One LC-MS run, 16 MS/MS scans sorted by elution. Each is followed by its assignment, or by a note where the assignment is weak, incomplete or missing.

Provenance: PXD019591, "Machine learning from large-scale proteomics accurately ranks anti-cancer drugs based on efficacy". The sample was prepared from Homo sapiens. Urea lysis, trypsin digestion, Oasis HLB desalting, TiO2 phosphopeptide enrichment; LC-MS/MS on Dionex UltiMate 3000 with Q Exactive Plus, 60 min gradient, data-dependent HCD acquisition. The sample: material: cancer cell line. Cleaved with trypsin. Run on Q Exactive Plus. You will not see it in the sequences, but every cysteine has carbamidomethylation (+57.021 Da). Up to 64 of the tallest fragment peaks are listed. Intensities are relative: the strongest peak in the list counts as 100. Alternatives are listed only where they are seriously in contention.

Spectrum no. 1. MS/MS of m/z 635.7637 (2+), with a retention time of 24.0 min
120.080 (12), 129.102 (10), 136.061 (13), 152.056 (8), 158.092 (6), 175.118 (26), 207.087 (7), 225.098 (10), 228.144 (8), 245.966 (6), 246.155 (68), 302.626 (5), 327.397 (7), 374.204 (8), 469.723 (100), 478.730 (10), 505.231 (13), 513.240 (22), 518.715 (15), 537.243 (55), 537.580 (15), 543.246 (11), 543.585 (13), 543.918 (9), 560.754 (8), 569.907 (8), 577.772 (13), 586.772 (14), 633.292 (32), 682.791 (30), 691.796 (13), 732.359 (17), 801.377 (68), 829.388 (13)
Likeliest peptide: FSHS(+79.97)VQNSER
Probability correct: 0.99
Ions assigned: 469.723 [y8-H3PO4 2+] | 801.377 [y7-H3PO4] | 633.292 [y5] | 175.118 [y1] | 513.240 [y9-H3PO4 2+] | 732.359 [y6] | 518.715 [y8 2+] | 586.772 [precursor-H3PO4 2+] | 505.231 [y4] | 120.080 [F immonium] | 225.098 [int(SH)] | 207.087 [int(SH-H2O)] | 158.092 [y1-NH3]

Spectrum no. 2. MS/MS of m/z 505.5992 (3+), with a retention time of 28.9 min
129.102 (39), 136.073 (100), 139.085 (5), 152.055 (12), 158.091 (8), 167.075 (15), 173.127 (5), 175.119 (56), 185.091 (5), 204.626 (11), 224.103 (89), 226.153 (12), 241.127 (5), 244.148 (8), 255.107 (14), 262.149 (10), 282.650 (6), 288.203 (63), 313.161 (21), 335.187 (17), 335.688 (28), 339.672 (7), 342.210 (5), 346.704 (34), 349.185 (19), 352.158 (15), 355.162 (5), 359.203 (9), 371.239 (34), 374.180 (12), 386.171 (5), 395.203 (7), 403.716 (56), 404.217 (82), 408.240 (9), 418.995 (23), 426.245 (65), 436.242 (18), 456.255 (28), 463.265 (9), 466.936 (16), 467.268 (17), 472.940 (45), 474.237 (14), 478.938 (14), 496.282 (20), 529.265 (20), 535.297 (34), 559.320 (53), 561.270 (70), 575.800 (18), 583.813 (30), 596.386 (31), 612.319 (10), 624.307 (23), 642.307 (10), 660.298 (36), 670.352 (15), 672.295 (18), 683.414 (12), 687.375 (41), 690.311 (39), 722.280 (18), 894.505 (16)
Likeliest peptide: RSS(+79.97)LPPNSPKPVR
Probability correct: 0.70
Not ruled out: RS(+79.97)SLPPNSPKPVR (0.30)
Ions assigned (first sequence): 426.245 [b4-H3PO4] | 175.119 [y1] | 472.940 [precursor-H3PO4 3+] | 371.239 [y3] | 596.386 [y5] | 313.161 [b3-H3PO4] | 496.282 [y9 2+] | 894.505 [y8] | 683.414 [y6] | 262.149 [b5-H3PO4 2+] | 158.091 [y1-NH3] | 342.210 [y6 2+]

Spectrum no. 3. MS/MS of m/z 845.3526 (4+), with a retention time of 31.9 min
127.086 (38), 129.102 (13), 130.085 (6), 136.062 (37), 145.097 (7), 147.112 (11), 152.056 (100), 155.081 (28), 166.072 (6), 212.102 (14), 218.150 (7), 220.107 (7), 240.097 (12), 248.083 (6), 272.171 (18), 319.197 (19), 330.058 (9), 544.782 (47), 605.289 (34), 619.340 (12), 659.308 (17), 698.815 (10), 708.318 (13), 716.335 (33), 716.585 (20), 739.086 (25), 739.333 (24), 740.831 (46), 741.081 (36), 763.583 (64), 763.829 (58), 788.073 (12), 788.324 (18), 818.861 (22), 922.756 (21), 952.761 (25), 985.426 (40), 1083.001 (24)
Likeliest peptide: AT(+79.97)GPPSQNSNIGTGRGSEGDCS(+79.97)PEDKNSVTAK
Probability correct: 0.25
Not ruled out: ATGPPS(+79.97)QNSNIGTGRGSEGDCS(+79.97)PEDKNSVTAK (0.15); ATGPPSQNS(+79.97)NIGTGRGSEGDCS(+79.97)PEDKNSVTAK (0.15); ATGPPSQNSNIGTGRGS(+79.97)EGDCS(+79.97)PEDKNSVTAK (0.10)
Ions assigned (first sequence): 544.782 [y10 2+] | 155.081 [b2-H3PO4] | 319.197 [y3] | 659.308 [y12-H3PO4 2+] | 212.102 [b3-H3PO4] | 129.102 [y1-H2O] | 619.340 [y6] | 147.112 [y1] | 218.150 [y2] | 130.085 [y1-NH3]

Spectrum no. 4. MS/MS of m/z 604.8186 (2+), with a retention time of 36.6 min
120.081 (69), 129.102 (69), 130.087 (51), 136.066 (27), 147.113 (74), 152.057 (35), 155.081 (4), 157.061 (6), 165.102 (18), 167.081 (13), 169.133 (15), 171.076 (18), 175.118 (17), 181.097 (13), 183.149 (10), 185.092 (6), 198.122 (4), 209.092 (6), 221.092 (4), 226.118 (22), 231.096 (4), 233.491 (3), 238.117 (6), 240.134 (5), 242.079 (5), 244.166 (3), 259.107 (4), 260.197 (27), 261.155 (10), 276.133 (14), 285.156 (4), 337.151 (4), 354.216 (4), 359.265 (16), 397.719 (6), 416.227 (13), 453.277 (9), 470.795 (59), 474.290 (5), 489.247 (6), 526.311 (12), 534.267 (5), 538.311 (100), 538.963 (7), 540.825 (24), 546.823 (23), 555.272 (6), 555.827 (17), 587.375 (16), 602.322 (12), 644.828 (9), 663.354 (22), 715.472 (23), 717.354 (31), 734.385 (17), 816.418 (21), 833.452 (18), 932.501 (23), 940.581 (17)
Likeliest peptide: ST(+79.97)PQKLDVIK
Probability correct: 0.60
Not ruled out: S(+79.97)TPQKLDVIK (0.35)
Ions assigned (first sequence): 147.113 [y1] | 129.102 [y1-H2O] | 470.795 [y8 2+] | 130.087 [y1-NH3] | 260.197 [y2] | 715.472 [y6] | 171.076 [b2-H3PO4] | 555.827 [precursor-H3PO4 2+] | 940.581 [y8] | 359.265 [y3] | 587.375 [y5] | 474.290 [y4]

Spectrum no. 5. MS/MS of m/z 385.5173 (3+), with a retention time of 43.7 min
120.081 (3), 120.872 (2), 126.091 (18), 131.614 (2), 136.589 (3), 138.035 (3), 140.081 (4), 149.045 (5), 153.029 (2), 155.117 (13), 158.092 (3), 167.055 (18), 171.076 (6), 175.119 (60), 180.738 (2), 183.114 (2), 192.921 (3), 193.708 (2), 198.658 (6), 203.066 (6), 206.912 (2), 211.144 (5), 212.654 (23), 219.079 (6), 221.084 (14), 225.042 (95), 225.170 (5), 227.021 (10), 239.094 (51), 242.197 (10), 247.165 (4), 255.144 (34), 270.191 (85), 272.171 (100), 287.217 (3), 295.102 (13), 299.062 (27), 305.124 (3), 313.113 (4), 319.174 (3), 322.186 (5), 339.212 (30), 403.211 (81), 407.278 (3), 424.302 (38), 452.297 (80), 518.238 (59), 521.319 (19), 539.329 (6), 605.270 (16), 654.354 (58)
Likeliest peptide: RIS(+79.97)LSDMPR
Probability correct: 0.99
Ions assigned: 272.171 [y2] | 270.191 [b2] | 403.211 [y3] | 452.297 [b4-H3PO4] | 175.119 [y1] | 518.238 [y4] | 654.354 [b6-H3PO4] | 255.144 [y2-NH3] | 339.212 [b3-H3PO4] | 605.270 [y5] | 242.197 [a2] | 539.329 [b5-H3PO4] | 203.066 [int(SD)] | 158.092 [y1-NH3] | 136.589 [y2 2+]

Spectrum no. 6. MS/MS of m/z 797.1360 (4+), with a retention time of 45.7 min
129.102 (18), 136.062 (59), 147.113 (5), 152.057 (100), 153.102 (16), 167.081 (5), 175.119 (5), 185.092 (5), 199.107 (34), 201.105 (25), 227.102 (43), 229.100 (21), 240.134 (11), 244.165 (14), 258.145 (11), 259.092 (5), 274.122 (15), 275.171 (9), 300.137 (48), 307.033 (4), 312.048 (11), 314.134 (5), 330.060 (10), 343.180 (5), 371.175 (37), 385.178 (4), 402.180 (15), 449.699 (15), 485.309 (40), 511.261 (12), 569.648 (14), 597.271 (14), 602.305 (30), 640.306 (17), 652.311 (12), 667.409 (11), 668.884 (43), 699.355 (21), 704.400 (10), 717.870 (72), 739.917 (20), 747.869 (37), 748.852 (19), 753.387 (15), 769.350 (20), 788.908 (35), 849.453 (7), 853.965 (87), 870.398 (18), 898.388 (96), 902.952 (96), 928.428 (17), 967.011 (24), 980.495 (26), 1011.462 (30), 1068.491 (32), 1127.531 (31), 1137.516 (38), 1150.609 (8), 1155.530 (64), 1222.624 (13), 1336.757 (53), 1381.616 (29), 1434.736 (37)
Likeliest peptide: ARGPEEEEIGSPEPMAAPASASQKLS(+79.97)PLQK
Probability correct: 0.85
Not ruled out: ARGPEEEEIGSPEPMAAPAS(+79.97)ASQKLSPLQK (0.10)
Ions assigned (first sequence): 902.952 [y17 2+] | 898.388 [b8] | 853.965 [y17-H3PO4 2+] | 717.870 [y13 2+] | 1155.530 [b11] | 1336.757 [y13-H3PO4] | 300.137 [int(PMA)] | 668.884 [y13-H3PO4 2+] | 227.102 [int(PE)] | 485.309 [y4] | 1137.516 [b11-H2O] | 371.175 [int(PMAA)] | 1434.736 [y13] | 788.908 [y15 2+] | 199.107 [int(PE-CO)] | 1068.491 [b10] | 1127.531 [a11] | 1011.462 [b9] | 602.305 [y17 3+] | 1381.616 [b13] | 201.105 [int(PM-CO)] | 967.011 [y19-H3PO4 2+] | 229.100 [int(PM)] | 739.917 [y15-H3PO4 2+] | 769.350 [b7] | 870.398 [a8] | 129.102 [y1-H2O] | 640.306 [b6] | 274.122 [int(MAA)] | 753.387 [y14 2+] | 449.699 [b8 2+] | 597.271 [int(PEPMAA)] | 511.261 [b5] | 652.311 [y5] | 667.409 [y6-H3PO4] | 240.134 [int(AAP)] | 258.145 [y2-NH3] | 704.400 [y14-H3PO4 2+] | 275.171 [y2] | 167.081 [int(SP-H2O)] | 314.134 [int(SPE)] | 147.113 [y1] | 259.092 [int(EE)] | 185.092 [int(SP)] | 385.178 [b7 2+]

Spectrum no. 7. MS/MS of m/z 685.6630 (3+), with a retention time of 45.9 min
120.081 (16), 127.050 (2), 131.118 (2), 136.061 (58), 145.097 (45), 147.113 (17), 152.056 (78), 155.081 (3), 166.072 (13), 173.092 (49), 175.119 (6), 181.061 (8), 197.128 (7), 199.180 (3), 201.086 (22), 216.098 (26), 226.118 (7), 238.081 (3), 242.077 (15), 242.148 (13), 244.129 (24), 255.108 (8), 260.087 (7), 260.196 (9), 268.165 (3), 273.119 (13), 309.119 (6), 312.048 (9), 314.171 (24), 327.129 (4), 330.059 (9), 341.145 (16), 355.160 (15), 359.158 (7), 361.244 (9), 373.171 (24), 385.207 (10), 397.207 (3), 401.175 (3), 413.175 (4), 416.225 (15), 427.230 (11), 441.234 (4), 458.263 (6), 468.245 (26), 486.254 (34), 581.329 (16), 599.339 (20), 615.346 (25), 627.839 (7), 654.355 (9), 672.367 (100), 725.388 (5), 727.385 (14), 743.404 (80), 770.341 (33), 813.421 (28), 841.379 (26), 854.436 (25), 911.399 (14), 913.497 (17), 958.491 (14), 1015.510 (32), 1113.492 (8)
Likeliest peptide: TAAELLQSQGSQAGGS(+79.97)QTLK
Probability correct: 0.98
Ions assigned: 672.367 [y7-H3PO4] | 743.404 [y8-H3PO4] | 173.092 [b2] | 145.097 [a2] | 486.254 [b5] | 770.341 [y7] | 1015.510 [y11-H3PO4] | 841.379 [y8] | 216.098 [int(QS)] | 468.245 [b5-H2O] | 615.346 [y6-H3PO4] | 244.129 [b3] | 314.171 [int(AEL)] | 373.171 [b4] | 201.086 [int(AE)] | 599.339 [b6] | 147.113 [y1] | 581.329 [b6-H2O] | 355.160 [b4-H2O] | 958.491 [y10-H3PO4] | 242.148 [int(LQ)] | 273.119 [int(SQG)] | 385.207 [int(AAEL)] | 361.244 [y3] | 260.196 [y2] | 1113.492 [y11] | 255.108 [int(SQG-H2O)] | 226.118 [b3-H2O] | 458.263 [a5] | 401.175 [int(QSQG)] | 155.081 [b2-H2O]

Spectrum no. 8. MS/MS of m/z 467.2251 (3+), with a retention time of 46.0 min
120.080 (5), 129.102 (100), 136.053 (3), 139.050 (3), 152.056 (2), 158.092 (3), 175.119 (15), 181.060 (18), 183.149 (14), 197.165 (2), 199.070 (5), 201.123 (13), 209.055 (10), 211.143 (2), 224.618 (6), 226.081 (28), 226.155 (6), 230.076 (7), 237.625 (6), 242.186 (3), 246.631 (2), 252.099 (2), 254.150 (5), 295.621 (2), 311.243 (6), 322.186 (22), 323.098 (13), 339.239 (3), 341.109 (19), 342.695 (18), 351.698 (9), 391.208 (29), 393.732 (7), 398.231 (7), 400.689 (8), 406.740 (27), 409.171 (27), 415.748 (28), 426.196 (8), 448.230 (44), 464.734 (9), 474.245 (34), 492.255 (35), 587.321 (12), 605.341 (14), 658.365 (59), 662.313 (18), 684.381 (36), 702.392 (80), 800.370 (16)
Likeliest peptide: ENDIKPLTS(+79.97)FR
Probability correct: 0.95
Ions assigned: 702.392 [y6-H3PO4] | 492.255 [y4-H3PO4] | 391.208 [y3-H3PO4] | 226.081 [b2-H2O] | 415.748 [y7-H3PO4 2+] | 322.186 [y2] | 341.109 [b3-H2O] | 800.370 [y6] | 175.119 [y1] | 605.341 [y5-H3PO4] | 464.734 [y7 2+] | 351.698 [y6-H3PO4 2+] | 400.689 [y6 2+] | 120.080 [F immonium] | 339.239 [int(IKP)] | 158.092 [y1-NH3] | 295.621 [y4 2+] | 246.631 [y4-H3PO4 2+]

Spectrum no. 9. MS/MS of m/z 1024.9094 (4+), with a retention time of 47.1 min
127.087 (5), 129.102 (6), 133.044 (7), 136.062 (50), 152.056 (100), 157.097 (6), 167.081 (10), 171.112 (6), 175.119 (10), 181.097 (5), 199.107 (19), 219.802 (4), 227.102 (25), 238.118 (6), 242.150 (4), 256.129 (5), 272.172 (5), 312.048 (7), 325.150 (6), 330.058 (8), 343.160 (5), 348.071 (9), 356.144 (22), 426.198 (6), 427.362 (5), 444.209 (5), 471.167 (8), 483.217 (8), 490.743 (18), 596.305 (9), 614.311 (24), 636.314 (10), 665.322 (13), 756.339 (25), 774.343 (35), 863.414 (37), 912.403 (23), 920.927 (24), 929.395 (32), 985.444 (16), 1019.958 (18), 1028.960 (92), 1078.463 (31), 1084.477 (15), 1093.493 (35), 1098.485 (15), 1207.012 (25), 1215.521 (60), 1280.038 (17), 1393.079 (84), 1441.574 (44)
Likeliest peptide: TGPTSGLCPSASPEEDEESEDY(+79.97)QNSASIHQWRES(+79.97)R
Probability correct: 0.30
Not ruled out: TGPTSGLCPSASPEEDEESEDYQNS(+79.97)ASIHQWRES(+79.97)R (0.30); TGPTSGLCPSASPEEDEESEDYQNSAS(+79.97)IHQWRES(+79.97)R (0.15); TGPTSGLCPSAS(+79.97)PEEDEESEDYQNSASIHQWRES(+79.97)R (0.05)
Ions assigned (first sequence): 774.343 [b8] | 1078.463 [y7] | 756.339 [b8-H2O] | 614.311 [b7] | 912.403 [y14-H3PO4 2+] | 356.144 [int(PEE)] | 490.743 [y7-H3PO4 2+] | 1098.485 [b12-H2O] | 175.119 [y1] | 596.305 [b7-H2O] | 483.217 [b6-H2O] | 133.044 [C(cam) immonium] | 426.198 [b5-H2O] | 238.118 [b3-H2O] | 343.160 [int(GPTS)] | 256.129 [b3] | 444.209 [b5]

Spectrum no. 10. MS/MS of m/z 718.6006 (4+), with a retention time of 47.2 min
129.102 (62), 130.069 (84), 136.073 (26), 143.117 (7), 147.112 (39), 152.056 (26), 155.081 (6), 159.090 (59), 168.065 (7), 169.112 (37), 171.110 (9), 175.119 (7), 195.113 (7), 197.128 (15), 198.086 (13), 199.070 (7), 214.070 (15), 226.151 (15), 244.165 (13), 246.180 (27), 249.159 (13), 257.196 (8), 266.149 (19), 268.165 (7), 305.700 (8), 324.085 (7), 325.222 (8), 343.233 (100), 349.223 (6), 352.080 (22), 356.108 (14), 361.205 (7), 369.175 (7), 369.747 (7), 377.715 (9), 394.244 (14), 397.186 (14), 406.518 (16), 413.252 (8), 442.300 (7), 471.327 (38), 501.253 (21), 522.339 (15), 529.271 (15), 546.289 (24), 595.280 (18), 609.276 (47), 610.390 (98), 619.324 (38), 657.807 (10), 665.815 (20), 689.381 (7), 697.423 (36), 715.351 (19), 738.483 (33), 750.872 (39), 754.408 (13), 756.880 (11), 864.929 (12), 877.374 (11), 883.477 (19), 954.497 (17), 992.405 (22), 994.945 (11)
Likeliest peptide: KPPAPPS(+79.97)PVQSQS(+79.97)PSTNWSPAVPVKK
Probability correct: 0.25
Not ruled out: KPPAPPS(+79.97)PVQSQSPSTNWS(+79.97)PAVPVKK (0.10); KPPAPPS(+79.97)PVQS(+79.97)QSPSTNWSPAVPVKK (0.05); KPPAPPS(+79.97)PVQSQSPS(+79.97)TNWSPAVPVKK (0.05)
Ions assigned (first sequence): 129.102 [y1-H2O] | 159.090 [W immonium] | 147.112 [y1] | 471.327 [y4] | 738.483 [y7] | 226.151 [b2] | 394.244 [b4] | 377.715 [b8-H3PO4 2+] | 257.196 [y2-H2O] | 369.175 [b7-H2O 2+] | 369.747 [y7 2+]

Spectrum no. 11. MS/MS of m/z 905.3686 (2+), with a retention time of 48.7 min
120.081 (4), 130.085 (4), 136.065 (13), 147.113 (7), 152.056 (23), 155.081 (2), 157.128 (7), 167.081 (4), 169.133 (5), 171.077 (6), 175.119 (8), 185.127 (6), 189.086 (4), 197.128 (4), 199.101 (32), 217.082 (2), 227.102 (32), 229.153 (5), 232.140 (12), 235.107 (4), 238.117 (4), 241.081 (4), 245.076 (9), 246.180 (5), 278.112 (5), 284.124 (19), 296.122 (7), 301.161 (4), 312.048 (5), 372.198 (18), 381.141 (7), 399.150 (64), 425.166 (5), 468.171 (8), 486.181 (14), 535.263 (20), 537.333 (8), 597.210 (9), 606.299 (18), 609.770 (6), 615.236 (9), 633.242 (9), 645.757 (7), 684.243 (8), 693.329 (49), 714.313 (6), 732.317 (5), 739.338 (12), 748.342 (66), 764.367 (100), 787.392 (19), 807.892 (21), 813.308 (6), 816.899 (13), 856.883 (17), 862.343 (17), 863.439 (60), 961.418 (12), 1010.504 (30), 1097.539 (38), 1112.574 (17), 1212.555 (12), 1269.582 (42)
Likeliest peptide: ESPEGDSFVASAYAS(+79.97)GR
Probability correct: 0.99
Ions assigned: 764.367 [y8-H3PO4] | 748.342 [y15-H3PO4 2+] | 399.150 [int(PEGD)] | 863.439 [y9-H3PO4] | 693.329 [y7-H3PO4] | 1269.582 [y13-H3PO4] | 1097.539 [y11-H3PO4] | 227.102 [int(PE)] | 1010.504 [y10-H3PO4] | 535.263 [y5-H3PO4] | 284.124 [int(PEG)] | 606.299 [y6-H3PO4] | 372.198 [y4-H3PO4] | 862.343 [y8] | 486.181 [int(PEGDS)] | 232.140 [y2] | 961.418 [y9] | 1212.555 [y12-H3PO4] | 597.210 [b6-H2O] | 633.242 [y5] | 684.243 [b7-H2O] | 175.119 [y1] | 296.122 [b3-H2O] | 425.166 [b4-H2O] | 189.086 [a2] | 301.161 [y3-H3PO4] | 120.081 [F immonium] | 235.107 [int(SF)] | 217.082 [b2]

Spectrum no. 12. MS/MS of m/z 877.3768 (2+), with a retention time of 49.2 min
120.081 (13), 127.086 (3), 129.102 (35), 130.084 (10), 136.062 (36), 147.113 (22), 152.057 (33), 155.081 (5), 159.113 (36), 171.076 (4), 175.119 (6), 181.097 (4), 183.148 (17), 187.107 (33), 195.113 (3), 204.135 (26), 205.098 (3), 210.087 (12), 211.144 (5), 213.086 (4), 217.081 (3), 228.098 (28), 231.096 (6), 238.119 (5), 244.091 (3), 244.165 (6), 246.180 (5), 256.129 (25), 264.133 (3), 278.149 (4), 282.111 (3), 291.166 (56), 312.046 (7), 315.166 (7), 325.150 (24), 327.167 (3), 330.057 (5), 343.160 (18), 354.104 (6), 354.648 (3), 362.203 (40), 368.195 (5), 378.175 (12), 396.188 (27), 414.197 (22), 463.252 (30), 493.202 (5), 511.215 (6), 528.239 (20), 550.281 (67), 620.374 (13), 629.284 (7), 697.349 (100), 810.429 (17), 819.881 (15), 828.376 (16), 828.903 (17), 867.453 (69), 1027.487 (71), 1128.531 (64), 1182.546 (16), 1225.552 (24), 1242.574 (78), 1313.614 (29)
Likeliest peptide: SVS(+79.97)SANTCGIFSTASGK
Probability correct: 0.90
Not ruled out: S(+79.97)VSSANTCGIFSTASGK (0.05)
Ions assigned (first sequence): 697.349 [y7] | 1242.574 [y12] | 1027.487 [y10] | 867.453 [y9] | 550.281 [y6] | 1128.531 [y11] | 291.166 [y3] | 362.203 [y4] | 159.113 [a2] | 129.102 [y1-H2O] | 187.107 [b2] | 463.252 [y5] | 1313.614 [y13] | 204.135 [y2] | 256.129 [b3-H3PO4] | 1225.552 [y12-NH3] | 414.197 [b5-H3PO4] | 147.113 [y1] | 528.239 [b6-H3PO4] | 343.160 [b4-H3PO4] | 810.429 [y8] | 120.081 [F immonium] | 130.084 [y1-NH3] | 629.284 [b7-H3PO4] | 354.104 [b3]

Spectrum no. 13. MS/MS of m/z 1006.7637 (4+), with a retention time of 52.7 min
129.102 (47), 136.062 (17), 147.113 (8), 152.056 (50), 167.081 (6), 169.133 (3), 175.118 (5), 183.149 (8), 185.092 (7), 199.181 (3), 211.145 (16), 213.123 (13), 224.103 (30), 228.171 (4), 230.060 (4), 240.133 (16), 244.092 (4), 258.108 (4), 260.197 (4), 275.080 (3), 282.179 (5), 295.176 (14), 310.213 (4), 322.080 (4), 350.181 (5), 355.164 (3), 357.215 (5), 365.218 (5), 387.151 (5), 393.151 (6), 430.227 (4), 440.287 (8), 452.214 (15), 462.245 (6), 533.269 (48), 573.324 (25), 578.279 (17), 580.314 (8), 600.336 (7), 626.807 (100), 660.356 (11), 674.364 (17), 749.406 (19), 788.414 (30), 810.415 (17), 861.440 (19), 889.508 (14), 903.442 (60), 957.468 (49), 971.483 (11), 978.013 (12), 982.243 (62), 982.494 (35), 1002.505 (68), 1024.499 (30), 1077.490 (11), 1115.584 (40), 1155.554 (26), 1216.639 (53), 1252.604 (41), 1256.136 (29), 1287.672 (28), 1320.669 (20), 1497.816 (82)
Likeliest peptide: S(+79.97)PGVEKPIVKPTAGAGPQETNMKEPLATLVDQSPESLK
Probability correct: 0.90
Ions assigned: 1497.816 [y14] | 1002.505 [y9] | 903.442 [y8] | 1216.639 [y11] | 129.102 [y1-H2O] | 1115.584 [b10] | 224.103 [b3-H3PO4] | 788.414 [y7] | 1287.672 [y12] | 573.324 [y5] | 1320.669 [y25 2+] | 749.406 [y14 2+] | 452.214 [b5-H3PO4] | 889.508 [b9-H3PO4] | 660.356 [y6] | 580.314 [b6-H3PO4] | 147.113 [y1] | 462.245 [b13 3+] | 167.081 [b2-H3PO4] | 357.215 [int(VEK)] | 282.179 [int(PLA)] | 310.213 [int(PIV)] | 322.080 [b3] | 260.197 [y2] | 355.164 [int(PQE)]

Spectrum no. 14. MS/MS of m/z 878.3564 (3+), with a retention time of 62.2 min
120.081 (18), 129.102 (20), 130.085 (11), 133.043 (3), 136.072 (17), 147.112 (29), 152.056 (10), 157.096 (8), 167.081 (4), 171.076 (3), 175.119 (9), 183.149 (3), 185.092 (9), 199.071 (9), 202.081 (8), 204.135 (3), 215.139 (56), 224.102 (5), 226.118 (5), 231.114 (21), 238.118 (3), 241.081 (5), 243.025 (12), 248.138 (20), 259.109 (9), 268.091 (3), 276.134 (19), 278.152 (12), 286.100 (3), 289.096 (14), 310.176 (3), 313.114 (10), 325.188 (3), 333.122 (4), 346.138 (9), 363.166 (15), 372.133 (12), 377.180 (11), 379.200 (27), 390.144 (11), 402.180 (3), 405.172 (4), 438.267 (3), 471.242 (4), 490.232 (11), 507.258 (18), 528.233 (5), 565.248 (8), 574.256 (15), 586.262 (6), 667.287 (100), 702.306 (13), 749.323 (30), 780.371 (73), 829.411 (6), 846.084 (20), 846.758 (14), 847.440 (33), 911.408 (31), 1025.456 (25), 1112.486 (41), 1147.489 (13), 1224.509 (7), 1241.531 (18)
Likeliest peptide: QFSPS(+79.97)GYLSDTEESNMICQTMK
Probability correct: 0.60
Not ruled out: QFSPSGYLS(+79.97)DTEESNMICQTMK (0.30); QFSPSGYLSDT(+79.97)EESNMICQTMK (0.05)
Ions assigned (first sequence): 667.287 [y5] | 780.371 [y6] | 1112.486 [y9] | 911.408 [y7] | 749.323 [b7-H3PO4] | 147.112 [y1] | 379.200 [y3] | 1025.456 [y8] | 129.102 [y1-H2O] | 248.138 [a2] | 276.134 [b2] | 1241.531 [y10] | 120.081 [F immonium] | 507.258 [y4] | 363.166 [b3] | 289.096 [int(CQ)] | 278.152 [y2] | 372.133 [int(CQT-H2O)] | 490.232 [y4-NH3] | 390.144 [int(CQT)] | 130.085 [y1-NH3] | 346.138 [b3-NH3] | 185.092 [int(SP)] | 259.109 [b2-NH3] | 202.081 [int(SN)] | 157.096 [int(SP-CO)] | 1224.509 [y10-NH3] | 586.262 [b6-H3PO4] | 167.081 [int(SP-H2O)] | 333.122 [int(SNM)] | 402.180 [int(ICQ)] | 133.043 [C(cam) immonium]

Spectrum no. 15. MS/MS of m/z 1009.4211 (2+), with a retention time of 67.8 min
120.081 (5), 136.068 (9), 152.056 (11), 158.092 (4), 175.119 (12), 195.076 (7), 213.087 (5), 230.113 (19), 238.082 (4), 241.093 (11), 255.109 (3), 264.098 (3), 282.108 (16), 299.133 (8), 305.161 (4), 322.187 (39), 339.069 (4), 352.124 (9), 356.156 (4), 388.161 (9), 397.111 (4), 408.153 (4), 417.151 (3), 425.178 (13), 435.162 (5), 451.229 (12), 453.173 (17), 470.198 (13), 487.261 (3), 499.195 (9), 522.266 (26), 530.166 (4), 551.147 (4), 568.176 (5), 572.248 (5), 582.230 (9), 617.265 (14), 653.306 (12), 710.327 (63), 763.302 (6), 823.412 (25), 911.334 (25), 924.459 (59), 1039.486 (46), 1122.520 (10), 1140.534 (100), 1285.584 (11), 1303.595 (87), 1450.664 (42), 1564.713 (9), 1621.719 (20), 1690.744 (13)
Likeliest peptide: TQS(+79.97)GNFYTDTLGMAEFR
Probability correct: 0.99
Ions assigned: 1140.534 [y10] | 1303.595 [y11] | 710.327 [y6] | 924.459 [y8] | 1039.486 [y9] | 1450.664 [y12] | 322.187 [y2] | 522.266 [y4] | 823.412 [y7] | 1621.719 [y14] | 230.113 [b2] | 617.265 [b6-H3PO4] | 470.198 [b5-H3PO4] | 1690.744 [y15-H3PO4] | 451.229 [y3] | 653.306 [y5] | 175.119 [y1] | 1285.584 [y11-H2O] | 1122.520 [y10-H2O] | 1564.713 [y13] | 299.133 [b3-H3PO4] | 568.176 [b5] | 120.081 [F immonium] | 213.087 [b2-NH3] | 551.147 [b5-NH3] | 356.156 [b4-H3PO4] | 158.092 [y1-NH3] | 305.161 [y2-NH3] | 397.111 [b3] | 339.069 [int(S(+79.97)GN)]

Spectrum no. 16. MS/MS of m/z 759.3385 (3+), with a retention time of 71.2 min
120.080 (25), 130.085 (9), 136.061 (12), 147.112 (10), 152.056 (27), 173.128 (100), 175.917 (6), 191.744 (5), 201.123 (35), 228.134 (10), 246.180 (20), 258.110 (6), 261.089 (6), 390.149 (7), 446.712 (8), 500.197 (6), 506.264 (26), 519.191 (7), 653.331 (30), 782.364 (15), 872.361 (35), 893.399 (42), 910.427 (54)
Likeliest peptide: SLDS(+79.97)DLSDGPVTVQEFMEVK
Probability correct: 0.45
Not ruled out: SLDSDLS(+79.97)DGPVTVQEFMEVK (0.35)
Ions assigned (first sequence): 173.128 [a2] | 910.427 [y7] | 893.399 [y7-NH3] | 201.123 [b2] | 872.361 [b9-H3PO4] | 653.331 [y5] | 506.264 [y4] | 120.080 [F immonium] | 246.180 [y2] | 782.364 [y6] | 147.112 [y1] | 228.134 [int(VQ)] | 130.085 [y1-NH3] | 446.712 [y7-H2O 2+] | 258.110 [int(QE)] | 500.197 [b5-H3PO4] | 261.089 [int(ME)]